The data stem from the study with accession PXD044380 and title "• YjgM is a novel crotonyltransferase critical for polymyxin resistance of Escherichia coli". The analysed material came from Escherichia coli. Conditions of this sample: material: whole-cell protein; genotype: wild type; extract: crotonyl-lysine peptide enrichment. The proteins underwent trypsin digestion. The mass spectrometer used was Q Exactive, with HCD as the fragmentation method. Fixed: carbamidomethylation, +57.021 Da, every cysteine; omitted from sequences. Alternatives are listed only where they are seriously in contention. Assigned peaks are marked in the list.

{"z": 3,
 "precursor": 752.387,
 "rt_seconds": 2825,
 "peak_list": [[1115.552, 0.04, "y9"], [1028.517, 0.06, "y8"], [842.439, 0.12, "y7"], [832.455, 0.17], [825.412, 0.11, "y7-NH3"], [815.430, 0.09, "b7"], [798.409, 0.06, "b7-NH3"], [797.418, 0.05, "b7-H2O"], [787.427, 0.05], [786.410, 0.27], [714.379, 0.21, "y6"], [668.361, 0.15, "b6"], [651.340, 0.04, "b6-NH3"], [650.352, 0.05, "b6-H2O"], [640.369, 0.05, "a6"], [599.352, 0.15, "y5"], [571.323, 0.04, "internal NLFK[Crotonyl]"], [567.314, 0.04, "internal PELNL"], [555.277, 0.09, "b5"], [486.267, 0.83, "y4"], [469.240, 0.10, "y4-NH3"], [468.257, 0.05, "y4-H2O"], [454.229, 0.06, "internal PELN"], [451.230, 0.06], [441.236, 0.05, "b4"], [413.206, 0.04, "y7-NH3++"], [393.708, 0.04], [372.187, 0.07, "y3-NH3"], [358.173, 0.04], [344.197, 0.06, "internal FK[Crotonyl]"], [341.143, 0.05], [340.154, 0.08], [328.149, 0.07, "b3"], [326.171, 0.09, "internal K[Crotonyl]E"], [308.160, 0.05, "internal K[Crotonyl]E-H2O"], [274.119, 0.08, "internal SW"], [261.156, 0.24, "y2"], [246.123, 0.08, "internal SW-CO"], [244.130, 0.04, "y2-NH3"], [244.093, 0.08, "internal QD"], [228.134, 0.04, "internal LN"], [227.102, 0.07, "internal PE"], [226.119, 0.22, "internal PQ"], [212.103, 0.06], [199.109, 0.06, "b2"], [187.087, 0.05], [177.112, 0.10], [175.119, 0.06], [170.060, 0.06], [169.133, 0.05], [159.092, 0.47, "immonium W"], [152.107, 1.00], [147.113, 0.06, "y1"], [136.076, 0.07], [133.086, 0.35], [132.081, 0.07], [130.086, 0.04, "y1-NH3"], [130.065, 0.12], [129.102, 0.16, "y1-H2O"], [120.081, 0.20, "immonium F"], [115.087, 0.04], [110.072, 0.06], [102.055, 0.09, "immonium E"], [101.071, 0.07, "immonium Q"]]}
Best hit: TPELNLFK[Crotonyl]ESWQDLPQNK (very high, 99%)
Share of listed intensity explained: 63%; Bonds covered: 14 of 17; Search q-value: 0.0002; Protein: Glucose-6-phosphate 1-dehydrogenase (zwf, Q8XCJ6); Precursor neutral mass: 2254.139 Da